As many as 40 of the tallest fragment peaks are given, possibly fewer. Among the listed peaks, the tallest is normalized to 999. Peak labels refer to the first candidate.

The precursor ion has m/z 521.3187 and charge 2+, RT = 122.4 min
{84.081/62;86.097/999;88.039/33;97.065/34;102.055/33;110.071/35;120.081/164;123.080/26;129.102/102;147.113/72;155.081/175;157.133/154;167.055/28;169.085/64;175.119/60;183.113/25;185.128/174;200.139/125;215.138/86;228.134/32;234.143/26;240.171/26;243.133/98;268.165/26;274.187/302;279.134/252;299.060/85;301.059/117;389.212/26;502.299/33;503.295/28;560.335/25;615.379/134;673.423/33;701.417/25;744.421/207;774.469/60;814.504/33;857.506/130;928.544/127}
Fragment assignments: {"175.119": "y1", "274.187": "y2", "389.212": "y3", "502.299": "y4", "615.379": "y5", "744.421": "y6", "857.506": "y7", "928.544": "y8", "185.128": "b2", "157.133": "a2", "215.138": "int. IE-CO", "243.133": "int. IE", "86.097": "imm. L/I", "88.039": "imm. D", "102.055": "imm. E"}
What it could be:
1. IAIELLDVR (confidence 99%)
PTMs: none; Intensity explained: 61%; Cleavages seen: 8 of 8; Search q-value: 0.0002; Source protein: FAST kinase domain-containing protein 1, mitochondrial (Fastkd1, Q6DI86); Species: Mus musculus; Precursor neutral mass: 1040.623 Da

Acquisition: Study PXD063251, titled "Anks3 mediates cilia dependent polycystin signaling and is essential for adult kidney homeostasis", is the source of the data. Sample organism: Mus musculus. Proteins were proteolysed with trypsin. Acquisition was done on Q Exactive Plus.